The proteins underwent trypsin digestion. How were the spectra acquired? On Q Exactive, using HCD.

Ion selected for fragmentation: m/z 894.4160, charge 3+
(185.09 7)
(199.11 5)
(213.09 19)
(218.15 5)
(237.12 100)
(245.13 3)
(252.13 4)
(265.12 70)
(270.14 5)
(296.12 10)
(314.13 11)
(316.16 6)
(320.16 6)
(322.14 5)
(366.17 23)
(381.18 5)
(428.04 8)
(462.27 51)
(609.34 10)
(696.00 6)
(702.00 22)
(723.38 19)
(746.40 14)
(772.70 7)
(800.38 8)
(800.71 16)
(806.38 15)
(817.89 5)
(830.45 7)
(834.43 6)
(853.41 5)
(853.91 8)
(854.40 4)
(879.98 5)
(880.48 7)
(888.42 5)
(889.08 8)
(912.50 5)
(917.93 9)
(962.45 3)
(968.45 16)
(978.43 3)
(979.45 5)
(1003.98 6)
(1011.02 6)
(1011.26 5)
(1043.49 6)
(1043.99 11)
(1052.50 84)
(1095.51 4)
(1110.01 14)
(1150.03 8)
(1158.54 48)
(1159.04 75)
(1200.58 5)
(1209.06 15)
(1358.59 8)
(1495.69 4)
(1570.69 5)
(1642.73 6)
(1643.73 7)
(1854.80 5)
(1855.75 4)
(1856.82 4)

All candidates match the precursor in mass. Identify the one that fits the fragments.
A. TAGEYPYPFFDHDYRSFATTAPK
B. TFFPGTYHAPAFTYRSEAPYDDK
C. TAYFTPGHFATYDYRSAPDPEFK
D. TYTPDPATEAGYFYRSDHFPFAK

TYTPDPATEAGYFYRSDHFPFAK, listed as D.

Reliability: 0.99
Labelled peaks:
- a2, 237.12
- y18^2, 1052.50
- y20^2+i, 1159.04
- b2, 265.12
- y4, 462.27
- y20^2, 1158.54
- b3, 366.17
- PD internal, 213.09
- y16^2, 968.45
- y21^2, 1209.06
- y21^3, 806.38
- y6, 746.40
- y19^2, 1110.01
- TPD internal, 314.13
- y18-NH3^2, 1043.99
- y5, 609.34
- TPD-H2O internal, 296.12
- y15^2, 917.93
- y14^2+i, 853.91
- PD-CO internal, 185.09
- y20^3, 772.70
- y18-H2O^2, 1043.49
- PFA internal, 316.16
- y17^2, 1003.98
- y2, 218.15
- y13^2, 817.89
- y14^2, 853.41
- PDPA internal, 381.18
- TP internal, 199.11
- PAT internal, 270.14
- prec-H2O^3, 888.42
- PAT-H2O internal, 252.13
- FP internal, 245.13